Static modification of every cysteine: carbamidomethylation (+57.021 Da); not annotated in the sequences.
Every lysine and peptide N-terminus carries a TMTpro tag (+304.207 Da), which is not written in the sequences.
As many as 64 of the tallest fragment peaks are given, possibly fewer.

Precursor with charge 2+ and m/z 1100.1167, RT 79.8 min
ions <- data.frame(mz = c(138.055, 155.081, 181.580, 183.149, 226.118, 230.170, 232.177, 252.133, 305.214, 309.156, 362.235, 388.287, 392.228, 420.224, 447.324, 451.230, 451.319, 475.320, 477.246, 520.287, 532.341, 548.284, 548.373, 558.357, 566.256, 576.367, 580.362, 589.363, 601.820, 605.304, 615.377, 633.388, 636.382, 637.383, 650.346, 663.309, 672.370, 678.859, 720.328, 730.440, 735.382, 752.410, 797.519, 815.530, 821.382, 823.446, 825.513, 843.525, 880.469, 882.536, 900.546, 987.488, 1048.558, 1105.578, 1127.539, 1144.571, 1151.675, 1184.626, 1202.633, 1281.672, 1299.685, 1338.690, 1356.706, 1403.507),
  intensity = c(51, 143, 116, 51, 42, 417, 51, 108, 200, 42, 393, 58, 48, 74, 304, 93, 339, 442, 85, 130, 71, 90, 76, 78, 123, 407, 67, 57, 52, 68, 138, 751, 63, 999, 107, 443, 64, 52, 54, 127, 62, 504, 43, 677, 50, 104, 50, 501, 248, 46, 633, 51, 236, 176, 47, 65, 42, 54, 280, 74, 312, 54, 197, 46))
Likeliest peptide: GLTGPIGPPGPAGAN[Deamidated]GEK
Confidence in the match: 99%
Elemental formula: C85[13C]14H161N21[15N]4O30; Mass error: -0.2 ppm; Intensity explained: 81%; Bond coverage: 16 of 17; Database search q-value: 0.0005; Species: Mus musculus; Observed mass: 2198.219 Da
Identified fragments: 155.08 int. GP; 226.12 int. GPA; 252.13 int. GPP; 305.21 tag ion; 309.16 int. GPPG; 362.24 b1+; 420.22 int. PPGPA; 447.32 a2+; 451.23 int. PGPAGA; 451.32 y1+; 475.32 b2+; 477.25 int. PPGPAG; 548.37 a3+; 558.36 b3-H2O+; 576.37 b3+; 580.36 y2+; 601.82 y10++; 615.38 b4-H2O+; 633.39 b4+; 637.38 y3+; 650.35 y11++; 678.86 y12++; 730.44 b5+; 735.38 y4-NH3+; 752.41 y4+; 815.53 a6+; 823.45 y5+; 825.51 b6-H2O+; 843.53 b6+; 880.47 y6+; 882.54 b7-H2O+; 900.55 b7+; 1048.56 y8+; 1105.58 y9+; 1151.68 b10+; 1184.63 y10-H2O+; 1202.63 y10+; 1281.67 y11-H2O+; 1299.69 y11+; 1338.69 y12-H2O+; 1356.71 y12+

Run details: This one is from Mus musculus. Recorded for this sample: material: chondrocytes; extract: total protein (unenriched); fraction: 06. The enzyme used for digestion was trypsin. Data acquired on Orbitrap Fusion Lumos.